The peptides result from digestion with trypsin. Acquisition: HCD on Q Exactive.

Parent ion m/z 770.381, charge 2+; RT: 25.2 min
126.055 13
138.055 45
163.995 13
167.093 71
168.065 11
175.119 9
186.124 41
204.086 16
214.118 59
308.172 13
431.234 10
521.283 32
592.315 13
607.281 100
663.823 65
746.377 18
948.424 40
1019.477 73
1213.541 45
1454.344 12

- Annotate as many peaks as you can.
  175.119 y1
186.124 a2
214.118 b2
308.172 internal-IH[+57.0215]
431.234 y4
521.283 b4
592.315 b5
607.281 y11²⁺
663.823 y12²⁺
746.377 y7
1019.477 y10
1213.541 y11

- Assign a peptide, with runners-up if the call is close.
  NVIH[+57.0215]ASDSVEGAQR
Reliability: 0.90